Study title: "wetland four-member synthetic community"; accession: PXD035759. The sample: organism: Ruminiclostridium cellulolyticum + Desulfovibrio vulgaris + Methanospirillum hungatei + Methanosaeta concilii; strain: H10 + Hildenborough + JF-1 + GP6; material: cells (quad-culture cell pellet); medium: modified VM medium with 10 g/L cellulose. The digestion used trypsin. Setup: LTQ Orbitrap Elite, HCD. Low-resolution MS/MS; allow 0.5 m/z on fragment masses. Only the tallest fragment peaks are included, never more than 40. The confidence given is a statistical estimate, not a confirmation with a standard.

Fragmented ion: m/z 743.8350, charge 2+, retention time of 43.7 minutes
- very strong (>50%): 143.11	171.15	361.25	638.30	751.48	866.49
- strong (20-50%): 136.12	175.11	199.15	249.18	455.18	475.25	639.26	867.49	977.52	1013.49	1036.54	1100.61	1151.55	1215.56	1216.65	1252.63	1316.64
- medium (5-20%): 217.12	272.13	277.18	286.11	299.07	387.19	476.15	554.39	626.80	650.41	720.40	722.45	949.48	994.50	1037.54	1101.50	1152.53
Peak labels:
* 175.11 = y1
* 361.25 = y2
* 475.25 = y3
* 638.30 = y4
* 751.48 = y5
* 866.49 = y6
* 1013.49 = y7
* 1100.61 = y8
* 1215.56 = y9
* 1316.64 = y10
* 171.15 = b2
* 272.13 = b3
* 387.19 = b4
* 994.50 = b9-H2O
* 143.11 = a2
* 136.12 = immonium Y
* 476.15 = y3 M+1
* 639.26 = y4 M+1
* 867.49 = y6 M+1
* 1101.50 = y8 M+1
* 1216.65 = y9 M+1
ID: GLTDSM(ox)DLYNWR (0.99)
Modified residues: oxidation on M6
Formula: C64H95N17O22S
Precursor mass error: -0.3 ppm
Matched intensity: 67%
Bond coverage: 10 of 11
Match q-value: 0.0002
Neutral mass: 1485.655 Da